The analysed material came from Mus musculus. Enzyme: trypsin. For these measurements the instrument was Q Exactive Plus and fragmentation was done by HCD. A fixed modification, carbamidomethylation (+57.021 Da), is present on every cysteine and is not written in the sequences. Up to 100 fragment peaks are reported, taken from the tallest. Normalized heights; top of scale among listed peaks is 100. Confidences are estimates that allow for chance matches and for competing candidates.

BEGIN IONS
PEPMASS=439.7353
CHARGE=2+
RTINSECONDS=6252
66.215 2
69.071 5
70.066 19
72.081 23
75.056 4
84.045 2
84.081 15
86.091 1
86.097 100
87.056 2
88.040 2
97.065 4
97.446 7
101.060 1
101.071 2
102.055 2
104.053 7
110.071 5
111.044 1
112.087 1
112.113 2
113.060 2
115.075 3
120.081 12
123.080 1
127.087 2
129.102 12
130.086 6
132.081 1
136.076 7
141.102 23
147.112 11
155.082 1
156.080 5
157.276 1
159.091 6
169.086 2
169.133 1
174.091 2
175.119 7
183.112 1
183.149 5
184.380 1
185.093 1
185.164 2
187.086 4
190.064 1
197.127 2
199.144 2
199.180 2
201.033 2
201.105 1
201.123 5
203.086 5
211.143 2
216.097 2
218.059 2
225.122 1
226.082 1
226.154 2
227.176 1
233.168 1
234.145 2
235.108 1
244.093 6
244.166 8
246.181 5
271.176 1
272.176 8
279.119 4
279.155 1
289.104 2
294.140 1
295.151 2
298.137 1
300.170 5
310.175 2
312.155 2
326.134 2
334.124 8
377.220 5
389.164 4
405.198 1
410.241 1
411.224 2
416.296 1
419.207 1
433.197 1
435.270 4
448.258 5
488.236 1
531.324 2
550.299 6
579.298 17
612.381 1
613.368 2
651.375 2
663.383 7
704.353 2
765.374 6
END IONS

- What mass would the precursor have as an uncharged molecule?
  Subtract 1.00728 from the m/z and multiply the result by 2: 877.456 Da.

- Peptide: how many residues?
  A total of 7 residues.

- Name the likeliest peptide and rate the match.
  IWMAMVK (prob. 0.99)

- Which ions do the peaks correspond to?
  72.081 [imm V]; 84.081 [imm K-NH3]; 86.097 [imm L/I]; 104.053 [imm M]; 129.102 [y1-H2O+]; 130.086 [y1-NH3+]; 147.112 [y1+]; 159.091 [imm W]; 203.086 [int. MA]; 246.181 [y2+]; 272.176 [a2+]; 300.170 [b2+]; 334.124 [int. MAM]; 377.220 [y3+]; 389.164 [int. WMA]; 448.258 [y4+]; 579.298 [y5+]; 765.374 [y6+]

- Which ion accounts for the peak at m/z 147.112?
  At m/z 147.112 the ion is y1+, which denotes the last residue (K), charge 1+.

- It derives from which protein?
  Carnitine O-palmitoyltransferase 1, liver isoform (Cpt1a, P97742), residues 149 to 155.

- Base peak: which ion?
  m/z 86.097 is due to imm L/I, that is, the immonium ion of leucine or isoleucine.